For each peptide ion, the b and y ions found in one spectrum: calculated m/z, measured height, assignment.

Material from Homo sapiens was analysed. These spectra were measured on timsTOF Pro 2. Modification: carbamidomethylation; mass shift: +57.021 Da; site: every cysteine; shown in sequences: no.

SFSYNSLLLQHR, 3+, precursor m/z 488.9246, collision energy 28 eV
312.178 67 y2
440.236 100 y3
490.785 49 y8^2+
553.320 70 y4
572.317 76 y9^2+
615.833 78 y10^2+
666.405 68 y5
779.489 32 y6
866.521 54 y7
980.564 67 y8
1025.530 37 b9

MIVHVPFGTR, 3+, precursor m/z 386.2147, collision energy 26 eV
333.188 73 y3
407.222 54 y7^2+
480.257 99 y4
481.259 48 b4
513.298 44 y9^2+
577.309 100 y5
676.378 75 y6
677.380 25 b6
813.437 33 y7
912.505 37 y8

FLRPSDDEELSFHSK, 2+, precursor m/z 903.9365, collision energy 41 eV
605.304 72 y5
718.388 63 y6
847.431 100 y7
960.442 83 b8
976.473 62 y8
1089.485 59 b9
1202.569 61 b10
1436.669 10 b12

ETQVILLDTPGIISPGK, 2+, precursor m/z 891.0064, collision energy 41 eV
301.187 100 y3
359.156 35 b3
388.219 93 y4
458.225 50 b4
501.303 37 y5
571.309 53 b5
614.387 60 y6
671.409 23 y7
684.393 67 b6
768.461 37 y8
797.477 41 b7
869.509 31 y9
912.504 46 b8
984.536 29 y10
1097.620 32 y11
1210.704 8 y12
1323.788 15 y13

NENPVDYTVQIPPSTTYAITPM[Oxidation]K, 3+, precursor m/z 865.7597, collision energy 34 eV
492.249 79 y4
554.257 31 b5
661.837 100 y12^2+
669.284 28 b6
676.370 64 y6
933.395 34 b8
1160.522 39 b10

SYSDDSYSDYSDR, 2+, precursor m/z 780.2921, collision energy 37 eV
251.103 94 b2
453.162 100 b4
540.241 71 y4
568.189 35 b5
655.221 68 b6
742.300 87 y6
992.396 36 y8
1107.422 45 y9

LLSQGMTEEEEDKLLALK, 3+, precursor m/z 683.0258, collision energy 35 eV
331.234 65 y3
442.266 84 b4
499.287 50 b5
658.851 83 y11^2+
774.895 63 y13^2+
800.524 44 y7
803.406 69 y14^2+
867.435 100 y15^2+
910.951 67 y16^2+
967.493 52 y17^2+

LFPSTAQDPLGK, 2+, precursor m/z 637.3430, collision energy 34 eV
261.160 17 b2
414.271 100 y4
529.298 67 y5
657.357 26 y6
728.394 28 y7
829.441 73 y8
860.415 31 b8
916.473 50 y9
1013.526 35 y10

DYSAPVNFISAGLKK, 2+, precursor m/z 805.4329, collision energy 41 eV
279.098 53 b2
366.130 91 b3
388.292 52 y3
445.313 67 y4
516.350 48 y5
534.219 55 b5
603.382 52 y6
716.466 65 y7
863.535 62 y8
977.578 45 y9
1076.646 100 y10
1094.515 65 b10
1173.699 67 y11

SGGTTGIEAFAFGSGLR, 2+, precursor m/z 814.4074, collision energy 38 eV
303.130 57 b4
404.178 45 b5
432.257 28 y4
461.199 46 b6
489.278 39 y5
574.283 100 b7
636.346 63 y6
703.326 81 b8
707.383 60 y7
774.363 33 b9
854.452 76 y8
921.431 26 b10
925.489 34 y9
992.468 27 b11
1054.532 36 y10
1139.537 20 b12
1167.616 27 y11
1196.558 38 b13
1224.637 31 y12
1325.685 35 y13

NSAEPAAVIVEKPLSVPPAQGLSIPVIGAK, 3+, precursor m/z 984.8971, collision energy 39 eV
402.162 40 b4
674.403 85 y14^2+
853.441 53 b9
872.522 60 y18^2+
952.510 100 b10

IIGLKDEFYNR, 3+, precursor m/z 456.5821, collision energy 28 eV
227.175 38 b2
289.162 47 y2
385.226 72 b7^2+
452.225 44 y3
486.233 94 y7^2+
542.775 35 y8^2+
571.285 100 y9^2+
599.294 69 y4
627.828 89 y10^2+
728.336 58 y5
843.363 66 y6
916.514 23 b8
971.458 20 y7
1141.564 23 y9

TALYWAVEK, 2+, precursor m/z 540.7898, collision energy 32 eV
286.176 33 b3
375.224 43 y3
446.261 40 y4
449.239 15 b4
632.340 87 y5
635.319 42 b5
795.404 100 y6
805.424 33 b7
908.488 75 y7
979.525 37 y8

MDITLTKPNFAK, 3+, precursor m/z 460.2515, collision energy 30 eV
218.150 39 y2
247.075 39 b2
360.159 37 b3
365.218 31 y3
459.774 45 y8^2+
479.261 24 y4
510.298 100 y9^2+
576.314 58 y5
624.353 43 y11^2+
704.409 42 y6
805.457 43 y7
918.541 36 y8
1019.588 47 y9